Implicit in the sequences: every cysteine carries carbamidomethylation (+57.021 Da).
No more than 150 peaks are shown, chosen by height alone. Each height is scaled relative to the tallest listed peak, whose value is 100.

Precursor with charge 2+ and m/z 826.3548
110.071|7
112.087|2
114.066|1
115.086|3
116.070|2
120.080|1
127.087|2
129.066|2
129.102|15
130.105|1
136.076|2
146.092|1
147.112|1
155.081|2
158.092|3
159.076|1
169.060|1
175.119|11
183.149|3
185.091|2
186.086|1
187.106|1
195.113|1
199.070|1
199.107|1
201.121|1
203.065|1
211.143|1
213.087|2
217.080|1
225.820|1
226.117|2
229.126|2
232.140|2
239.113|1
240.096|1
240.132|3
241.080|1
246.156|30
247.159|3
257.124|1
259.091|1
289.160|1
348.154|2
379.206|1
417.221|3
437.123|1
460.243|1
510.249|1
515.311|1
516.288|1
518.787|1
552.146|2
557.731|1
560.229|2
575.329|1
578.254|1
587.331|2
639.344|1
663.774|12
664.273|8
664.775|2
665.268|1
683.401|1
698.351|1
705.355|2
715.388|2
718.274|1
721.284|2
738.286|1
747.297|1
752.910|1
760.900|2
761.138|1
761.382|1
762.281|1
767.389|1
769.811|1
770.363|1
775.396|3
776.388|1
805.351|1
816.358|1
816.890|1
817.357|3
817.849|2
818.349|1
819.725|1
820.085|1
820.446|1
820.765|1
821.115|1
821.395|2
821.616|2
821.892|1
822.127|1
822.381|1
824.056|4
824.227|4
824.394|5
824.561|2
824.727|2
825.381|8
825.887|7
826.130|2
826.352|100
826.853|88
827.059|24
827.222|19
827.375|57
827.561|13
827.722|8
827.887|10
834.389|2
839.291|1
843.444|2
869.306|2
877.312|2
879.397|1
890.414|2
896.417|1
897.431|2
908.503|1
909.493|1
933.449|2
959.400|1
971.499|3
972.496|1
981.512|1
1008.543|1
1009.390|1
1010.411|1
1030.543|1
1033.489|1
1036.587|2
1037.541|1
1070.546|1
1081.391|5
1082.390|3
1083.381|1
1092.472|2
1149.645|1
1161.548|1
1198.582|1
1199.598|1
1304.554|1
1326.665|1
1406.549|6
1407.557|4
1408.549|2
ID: IPDPDSDDVSEVDAR, carrying a sodium ion in place of a proton (+21.982 Da) at an undetermined site
Confidence: 90%
Competing matches: -
From protein: SWI/SNF-related matrix-associated actin-dependent regulator of chromatin subfamily A member 4 (SMARCA4, P51532)
Residues: 690-704
Neutral mass: 1650.695 Da
Annotation: y1+ (175.119), y2+ (246.156), y4+ (460.243), y7+ (775.396), y8+ (890.414), y10+ (1092.472), y12+ (1304.554), y13++ (721.284), y14++ (769.811), b2+ (211.143), b3+ (348.154), b5+ (560.229), b7+ (762.281), b8+ (877.312), b13+ (1406.549), y1-NH3+ (158.092), y2-NH3+ (229.126), a2+ (183.149), parent-H2O++ (817.357), parent++ (826.352), int. D[+21.9819]PDS (437.123), imm. R-NH3 (112.087), y2+ 13C (247.159), parent++ 13C (826.853), b13+ 13C (1407.557), b13+ 13C2 (1408.549)

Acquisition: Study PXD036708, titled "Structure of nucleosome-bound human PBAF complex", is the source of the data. organism=Homo sapiens. Sample conditions: strain: Expi293F; material: purified recombinant PBAF complex bound to acetylated nucleosome; treatment: DSS cross-linking with ADP-BeF3. Enzyme used for proteolysis: trypsin. MS instrument: Q Exactive | fragmentation: HCD.